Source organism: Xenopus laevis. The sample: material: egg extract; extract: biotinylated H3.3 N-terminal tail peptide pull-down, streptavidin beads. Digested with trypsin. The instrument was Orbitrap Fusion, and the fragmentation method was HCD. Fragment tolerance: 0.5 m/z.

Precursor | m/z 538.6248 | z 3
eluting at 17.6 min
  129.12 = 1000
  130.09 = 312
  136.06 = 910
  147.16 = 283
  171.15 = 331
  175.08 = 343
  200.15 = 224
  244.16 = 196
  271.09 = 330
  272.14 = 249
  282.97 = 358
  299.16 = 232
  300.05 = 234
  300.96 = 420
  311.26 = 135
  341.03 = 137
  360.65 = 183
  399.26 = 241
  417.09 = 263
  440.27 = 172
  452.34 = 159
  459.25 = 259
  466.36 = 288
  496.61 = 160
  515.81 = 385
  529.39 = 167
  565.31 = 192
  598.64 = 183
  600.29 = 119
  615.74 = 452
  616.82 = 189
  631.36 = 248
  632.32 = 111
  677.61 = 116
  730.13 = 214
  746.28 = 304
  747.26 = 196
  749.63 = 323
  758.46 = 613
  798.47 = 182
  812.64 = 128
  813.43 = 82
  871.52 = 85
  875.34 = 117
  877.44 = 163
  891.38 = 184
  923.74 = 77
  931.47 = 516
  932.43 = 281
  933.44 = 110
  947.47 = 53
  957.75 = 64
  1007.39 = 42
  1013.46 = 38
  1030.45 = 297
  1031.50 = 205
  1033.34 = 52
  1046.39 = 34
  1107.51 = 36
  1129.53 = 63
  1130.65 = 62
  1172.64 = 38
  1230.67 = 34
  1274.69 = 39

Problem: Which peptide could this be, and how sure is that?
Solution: VGNLTVVGKDGDNVAR
Confidence: 99%

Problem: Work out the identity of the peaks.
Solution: y1 = 175.08; y4 = 459.25; y6 = 631.36; y7 = 746.28; y9 = 931.47; y9++ = 466.36; y9+++ = 311.26; y10 = 1030.45; y10++ = 515.81; y11 = 1129.53; y11++ = 565.31; y12 = 1230.67; y12++ = 615.74; b3 = 271.09; b3++ = 136.06; y10-NH3 = 1013.46; a2 = 129.12; y6 13C = 632.32; y9 13C = 932.43; y10 13C = 1031.50

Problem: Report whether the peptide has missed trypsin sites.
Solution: The enzyme failed to cut after K9, giving a count of 1.

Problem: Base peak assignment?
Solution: At m/z 129.12 the ion is a2, which denotes the first 2 residues (VG), charge 1+, minus CO.